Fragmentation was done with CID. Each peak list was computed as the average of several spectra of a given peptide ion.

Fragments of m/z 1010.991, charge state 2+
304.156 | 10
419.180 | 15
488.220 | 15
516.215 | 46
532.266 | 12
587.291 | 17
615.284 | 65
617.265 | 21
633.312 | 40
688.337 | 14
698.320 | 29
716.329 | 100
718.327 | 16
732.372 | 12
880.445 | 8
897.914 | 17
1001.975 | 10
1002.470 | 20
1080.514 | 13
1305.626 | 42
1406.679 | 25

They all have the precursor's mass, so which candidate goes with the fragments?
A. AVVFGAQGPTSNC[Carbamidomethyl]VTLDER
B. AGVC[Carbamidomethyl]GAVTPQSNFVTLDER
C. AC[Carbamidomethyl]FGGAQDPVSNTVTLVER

B, which is AGVC[Carbamidomethyl]GAVTPQSNFVTLDER. b and y ions matched in the spectrum: 5 for A, 11 for B and 1 for C.

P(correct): 99%
Peak assignments: [(716.329, "b8"), (615.284, "b7"), (516.215, "b6"), (1305.626, "y11"), (633.312, "y5"), (698.320, "b8-H2O"), (1406.679, "y12"), (1002.470, "parent-NH3^2"), (587.291, "a7"), (419.180, "y3"), (488.220, "a6"), (688.337, "a8"), (1080.514, "y9"), (532.266, "y4"), (732.372, "y6"), (304.156, "y2"), (1001.975, "parent-H2O^2")]